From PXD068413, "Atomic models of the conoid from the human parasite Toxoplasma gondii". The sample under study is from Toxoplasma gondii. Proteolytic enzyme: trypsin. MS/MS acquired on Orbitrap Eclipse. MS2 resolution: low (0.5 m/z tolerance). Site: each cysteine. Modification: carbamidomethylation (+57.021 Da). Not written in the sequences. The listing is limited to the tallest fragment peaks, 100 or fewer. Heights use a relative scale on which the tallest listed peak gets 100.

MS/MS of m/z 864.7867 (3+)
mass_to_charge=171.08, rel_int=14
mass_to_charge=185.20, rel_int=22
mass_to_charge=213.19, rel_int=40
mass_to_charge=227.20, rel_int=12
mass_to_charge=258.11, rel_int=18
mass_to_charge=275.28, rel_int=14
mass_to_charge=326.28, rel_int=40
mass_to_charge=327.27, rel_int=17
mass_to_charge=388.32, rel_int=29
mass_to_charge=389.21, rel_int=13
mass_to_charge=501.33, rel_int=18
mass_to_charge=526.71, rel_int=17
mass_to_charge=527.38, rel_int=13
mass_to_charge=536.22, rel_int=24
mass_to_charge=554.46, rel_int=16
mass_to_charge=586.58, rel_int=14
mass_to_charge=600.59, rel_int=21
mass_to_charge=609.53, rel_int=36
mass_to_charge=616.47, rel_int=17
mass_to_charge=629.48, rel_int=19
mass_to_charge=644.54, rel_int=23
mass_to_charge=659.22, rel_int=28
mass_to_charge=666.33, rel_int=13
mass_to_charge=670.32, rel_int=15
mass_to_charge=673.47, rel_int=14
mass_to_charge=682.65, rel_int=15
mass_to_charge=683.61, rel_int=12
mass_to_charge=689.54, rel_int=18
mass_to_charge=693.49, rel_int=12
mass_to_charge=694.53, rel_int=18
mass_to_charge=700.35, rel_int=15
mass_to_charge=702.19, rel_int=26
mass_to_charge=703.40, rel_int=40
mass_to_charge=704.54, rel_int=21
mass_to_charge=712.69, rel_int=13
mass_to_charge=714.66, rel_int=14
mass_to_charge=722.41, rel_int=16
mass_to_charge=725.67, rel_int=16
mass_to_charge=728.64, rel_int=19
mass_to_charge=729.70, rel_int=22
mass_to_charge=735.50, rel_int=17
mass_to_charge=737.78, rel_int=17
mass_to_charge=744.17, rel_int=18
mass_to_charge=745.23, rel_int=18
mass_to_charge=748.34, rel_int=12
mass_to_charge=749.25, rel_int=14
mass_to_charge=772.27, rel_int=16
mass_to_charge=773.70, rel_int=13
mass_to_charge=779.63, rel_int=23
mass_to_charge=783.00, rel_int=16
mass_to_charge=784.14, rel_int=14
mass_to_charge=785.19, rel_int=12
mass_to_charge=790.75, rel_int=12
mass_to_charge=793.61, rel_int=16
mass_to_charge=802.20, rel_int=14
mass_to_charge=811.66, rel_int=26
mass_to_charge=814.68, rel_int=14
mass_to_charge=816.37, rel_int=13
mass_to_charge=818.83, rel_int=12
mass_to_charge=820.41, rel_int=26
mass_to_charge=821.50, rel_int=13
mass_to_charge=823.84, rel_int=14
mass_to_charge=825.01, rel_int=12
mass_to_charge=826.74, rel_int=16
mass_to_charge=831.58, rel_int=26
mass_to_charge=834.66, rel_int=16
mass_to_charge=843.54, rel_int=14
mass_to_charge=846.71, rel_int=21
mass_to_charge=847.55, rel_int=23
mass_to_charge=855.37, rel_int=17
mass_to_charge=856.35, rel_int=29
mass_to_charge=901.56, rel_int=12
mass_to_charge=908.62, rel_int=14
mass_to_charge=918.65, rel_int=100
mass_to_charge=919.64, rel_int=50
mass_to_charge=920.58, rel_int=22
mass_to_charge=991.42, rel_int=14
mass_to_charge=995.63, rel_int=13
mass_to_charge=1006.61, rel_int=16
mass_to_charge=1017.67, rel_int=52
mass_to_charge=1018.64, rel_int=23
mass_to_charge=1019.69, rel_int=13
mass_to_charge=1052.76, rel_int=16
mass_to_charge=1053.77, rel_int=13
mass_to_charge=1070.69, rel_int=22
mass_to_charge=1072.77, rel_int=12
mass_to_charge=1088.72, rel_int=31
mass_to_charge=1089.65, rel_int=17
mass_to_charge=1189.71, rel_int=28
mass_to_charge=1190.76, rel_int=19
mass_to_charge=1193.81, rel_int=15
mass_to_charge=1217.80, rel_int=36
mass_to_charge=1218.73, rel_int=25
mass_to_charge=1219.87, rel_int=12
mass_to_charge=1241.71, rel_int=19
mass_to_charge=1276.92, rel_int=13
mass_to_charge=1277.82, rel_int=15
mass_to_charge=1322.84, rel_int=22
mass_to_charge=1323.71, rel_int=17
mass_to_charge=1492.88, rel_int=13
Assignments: 275.28 is y2, 388.32 is y3, 501.33 is y4, 616.47 is y5, 703.40 is y6, 831.58 is y7, 918.65 is y8, 1017.67 is y9, 1088.72 is y10, 1189.71 is y11, 1276.92 is y12, 790.75 is y15^2+, 213.19 is b2, 326.28 is b3, 554.46 is b5, 682.65 is b6, 811.66 is b7, 1070.69 is b10, 1217.80 is b11, 609.53 is b11^2+, 659.22 is b12^2+, 901.56 is y8-NH3, 793.61 is b7-H2O, 995.63 is b9-H2O, 1052.76 is b10-H2O, 185.20 is a2, 704.54 is y6 13C, 919.64 is y8 13C, 1018.64 is y9 13C, 1053.77 is b10-H2O 13C, 1089.65 is y10 13C, 1218.73 is b11 13C
Hits:
- VLLLDQETTGM(ox)VSTAVSQSDILQK [very high, 99%]
Calculated mass: 2591.3364 Da
Precursor mass error: +0.7 ppm
Matched intensity: 44%
Source protein: Sec1 family protein (TGME49_271060, A0A125YXG7)
Protein positions: 28-51
Organism: Toxoplasma gondii
Order not shown by the fragments: V1-L2, L4-D5, Q23-K24